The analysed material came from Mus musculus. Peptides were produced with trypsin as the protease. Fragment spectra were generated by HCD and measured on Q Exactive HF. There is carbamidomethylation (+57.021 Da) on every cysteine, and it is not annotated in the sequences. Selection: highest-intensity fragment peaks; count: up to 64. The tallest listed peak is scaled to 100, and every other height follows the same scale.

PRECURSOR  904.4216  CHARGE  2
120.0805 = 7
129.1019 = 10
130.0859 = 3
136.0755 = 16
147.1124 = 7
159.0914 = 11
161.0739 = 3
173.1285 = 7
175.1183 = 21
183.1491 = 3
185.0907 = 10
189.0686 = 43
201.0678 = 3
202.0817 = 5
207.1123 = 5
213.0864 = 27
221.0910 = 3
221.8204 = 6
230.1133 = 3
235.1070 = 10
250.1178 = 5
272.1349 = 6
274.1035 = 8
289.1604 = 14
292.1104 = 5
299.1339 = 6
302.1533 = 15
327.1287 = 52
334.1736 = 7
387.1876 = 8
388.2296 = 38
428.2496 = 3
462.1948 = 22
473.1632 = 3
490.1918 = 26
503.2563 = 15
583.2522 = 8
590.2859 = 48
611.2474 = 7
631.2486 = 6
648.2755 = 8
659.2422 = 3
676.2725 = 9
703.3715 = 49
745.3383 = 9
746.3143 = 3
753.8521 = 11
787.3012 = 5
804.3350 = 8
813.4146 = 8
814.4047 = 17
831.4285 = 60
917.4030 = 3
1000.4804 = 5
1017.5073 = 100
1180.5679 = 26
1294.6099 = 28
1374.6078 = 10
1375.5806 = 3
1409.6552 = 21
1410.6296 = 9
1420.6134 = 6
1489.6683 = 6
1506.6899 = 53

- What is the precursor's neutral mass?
  By the relation M = (m/z − 1.00728) × 2, M is 1806.829 Da.

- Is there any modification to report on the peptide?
  No, none to report.

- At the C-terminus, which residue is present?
  It is arginine (R).

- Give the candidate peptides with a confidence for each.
  MGLPDNYWQLSDVNR
Assignment confidence: 99%
Could also be: none

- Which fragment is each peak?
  {"136.0755": "immonium Y", "159.0914": "immonium W", "161.0739": "a2", "175.1183": "y1", "185.0907": "internal PD-CO", "189.0686": "b2", "213.0864": "internal PD", "272.1349": "y2-NH3", "289.1604": "y2", "302.1533": "b3", "327.1287": "internal PDN", "388.2296": "y3", "490.1918": "internal PDNY", "503.2563": "y4", "590.2859": "y5", "611.2474": "b6-NH3", "676.2725": "internal PDNYW", "703.3715": "y6", "745.3383": "y12-NH3^2", "753.8521": "y12^2", "813.4146": "y7-H2O", "814.4047": "y7-NH3", "831.4285": "y7", "1000.4804": "y8-NH3", "1017.5073": "y8", "1180.5679": "y9", "1294.6099": "y10", "1420.6134": "b12", "1489.6683": "y12-NH3", "1506.6899": "y12"}

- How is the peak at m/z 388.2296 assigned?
  At m/z 388.2296 the ion is y3, which denotes the last 3 residues (VNR), charge 1+.

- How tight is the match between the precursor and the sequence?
  m/z (calc) = 904.4252; error = -4.0 ppm.

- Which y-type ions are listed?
  y1, y2, y3, y4, y5, y6, y7, y8, y9, y10 and y12.

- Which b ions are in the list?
  b2, b3 and b12.